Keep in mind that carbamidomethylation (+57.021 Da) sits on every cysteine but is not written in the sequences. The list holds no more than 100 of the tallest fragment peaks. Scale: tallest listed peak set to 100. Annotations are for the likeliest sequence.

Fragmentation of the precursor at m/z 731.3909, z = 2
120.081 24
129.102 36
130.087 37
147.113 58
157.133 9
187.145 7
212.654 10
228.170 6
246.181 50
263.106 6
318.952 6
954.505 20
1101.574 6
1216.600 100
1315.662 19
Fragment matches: y1 +K at 147.113; y2 +V at 246.181; b9 at 954.505; b10 +F at 1101.574; b11 +D at 1216.600; b12 +V at 1315.662; y1-H2O at 129.102; y1-NH3 at 130.087; y2-H2O at 228.170; a2 at 157.133; F immonium at 120.081
Candidate peptides:
  ALVREQAGEFDVK: 0.90
Modifications: none
Chemical formula: C64H104N18O21
Calculated monoisotopic mass: 1460.7623 Da
Precursor neutral mass: 1460.767 Da
Residues the ladder does not order: A1-E9

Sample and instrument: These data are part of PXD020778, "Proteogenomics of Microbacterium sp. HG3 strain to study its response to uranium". The sample derives from Microbacterium sp. Sample conditions: strain: HG3. The protein sample was treated with trypsin for digestion. What were the spectra measured on? Q Exactive HF.